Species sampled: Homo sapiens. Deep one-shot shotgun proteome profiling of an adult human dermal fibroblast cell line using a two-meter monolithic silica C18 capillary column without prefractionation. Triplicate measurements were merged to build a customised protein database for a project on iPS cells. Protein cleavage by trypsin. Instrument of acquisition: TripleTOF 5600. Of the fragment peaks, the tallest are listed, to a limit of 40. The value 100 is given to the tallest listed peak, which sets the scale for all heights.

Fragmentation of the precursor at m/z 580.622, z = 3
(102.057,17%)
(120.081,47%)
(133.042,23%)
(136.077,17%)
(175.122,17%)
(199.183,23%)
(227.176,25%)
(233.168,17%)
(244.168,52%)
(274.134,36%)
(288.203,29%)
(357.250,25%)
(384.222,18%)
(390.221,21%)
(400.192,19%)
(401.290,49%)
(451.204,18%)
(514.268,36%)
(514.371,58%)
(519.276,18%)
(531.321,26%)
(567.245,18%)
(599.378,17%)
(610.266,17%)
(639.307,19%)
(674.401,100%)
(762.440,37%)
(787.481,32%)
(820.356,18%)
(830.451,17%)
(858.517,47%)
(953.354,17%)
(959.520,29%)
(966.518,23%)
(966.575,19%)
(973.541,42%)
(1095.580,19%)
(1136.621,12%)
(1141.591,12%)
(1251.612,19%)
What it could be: {"GSASDWYDALC(+57.02)ILLR": "secure"}
PTMs: carbamidomethylation on C11
Share of listed intensity explained: 40%
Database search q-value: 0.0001
Species: Homo sapiens
Measured neutral mass: 1738.844 Da
Fragment annotation:
(102.057,17%) <unassigned>
(120.081,47%) <unassigned>
(133.042,23%) <immonium C(cam)>
(136.077,17%) <immonium Y>
(175.122,17%) <y1+>
(199.183,23%) <unassigned>
(227.176,25%) <unassigned>
(233.168,17%) <unassigned>
(244.168,52%) <unassigned>
(274.134,36%) <unassigned>
(288.203,29%) <y2+>
(357.250,25%) <unassigned>
(384.222,18%) <unassigned>
(390.221,21%) <unassigned>
(400.192,19%) <unassigned>
(401.290,49%) <y3+>
(451.204,18%) <unassigned>
(514.268,36%) <unassigned>
(514.371,58%) <y4+>
(519.276,18%) <unassigned>
(531.321,26%) <unassigned>
(567.245,18%) <unassigned>
(599.378,17%) <unassigned>
(610.266,17%) <unassigned>
(639.307,19%) <unassigned>
(674.401,100%) <y5+>
(762.440,37%) <unassigned>
(787.481,32%) <y6+>
(820.356,18%) <unassigned>
(830.451,17%) <unassigned>
(858.517,47%) <y7+>
(953.354,17%) <b9+>
(959.520,29%) <unassigned>
(966.518,23%) <unassigned>
(966.575,19%) <unassigned>
(973.541,42%) <y8+>
(1095.580,19%) <unassigned>
(1136.621,12%) <y9+>
(1141.591,12%) <unassigned>
(1251.612,19%) <unassigned>